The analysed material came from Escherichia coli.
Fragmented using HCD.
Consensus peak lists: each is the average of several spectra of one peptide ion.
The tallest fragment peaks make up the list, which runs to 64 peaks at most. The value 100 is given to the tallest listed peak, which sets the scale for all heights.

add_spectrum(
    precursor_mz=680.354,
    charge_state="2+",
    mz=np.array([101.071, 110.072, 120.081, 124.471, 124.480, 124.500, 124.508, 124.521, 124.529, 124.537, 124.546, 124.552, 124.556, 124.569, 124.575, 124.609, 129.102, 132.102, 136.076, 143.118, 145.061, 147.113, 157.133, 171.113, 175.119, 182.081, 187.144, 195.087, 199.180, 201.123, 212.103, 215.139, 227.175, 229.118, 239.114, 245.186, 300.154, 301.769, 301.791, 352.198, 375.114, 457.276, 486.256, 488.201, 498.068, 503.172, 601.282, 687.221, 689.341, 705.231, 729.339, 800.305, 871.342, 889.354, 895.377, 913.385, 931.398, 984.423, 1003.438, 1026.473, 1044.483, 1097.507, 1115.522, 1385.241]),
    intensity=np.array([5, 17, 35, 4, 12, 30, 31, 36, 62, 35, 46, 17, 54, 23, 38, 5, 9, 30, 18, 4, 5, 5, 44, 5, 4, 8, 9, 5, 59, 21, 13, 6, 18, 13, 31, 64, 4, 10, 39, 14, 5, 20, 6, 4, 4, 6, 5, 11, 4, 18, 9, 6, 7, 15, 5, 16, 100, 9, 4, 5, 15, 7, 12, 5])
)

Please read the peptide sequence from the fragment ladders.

The precursor at m/z 680.354, charge 2+, has a neutral mass of 1358.693 Da.

b series, reading in from the N-terminus, initial value a proton (1.007):
b2 227.175: +226.168 = a mass that would fit L/I + L/I
b? 486.256: +259.081 = maybe M + Q; order not shown
b? 601.282: +115.026 = D
b? 729.339: +128.057 = Q
b? 931.398: +202.059 = maybe A + M, or C + V, or D + S; order not shown
b? 1044.483: +113.085 = L/I
b? 1115.522: +71.039 = A
From the last b ion to the whole peptide (MH+, less water): 226.17 = a mass that would fit L/I + L/I

Reading, N- to C-terminus: (226.168 Da)(259.081 Da)DQ(202.059 Da)LA(226.17 Da) (unresolved stretches are given as masses). Each L may be isoleucine.

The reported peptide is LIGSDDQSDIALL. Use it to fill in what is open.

Gap 226.168 -> LI (226.168)
Gap 259.081 -> GSD (259.080)
Gap 202.059 -> SD (202.059)
Gap 226.17 -> LL (226.168)
Total: 1358.693 Da calculated, 1358.693 Da from the precursor.

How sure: 99%
What each peak is: 101.07: imm(Q), 132.10: y1, 199.18: a2, 227.18: b2, 245.19: y2, 300.15: int(DIA), 375.11: int(GSDD), 486.26: b5, 601.28: b6, 729.34: b7, 913.39: b9-H2O, 931.40: b9, 1026.47: b10-H2O, 1044.48: b10, 1097.51: b11-H2O, 1115.52: b11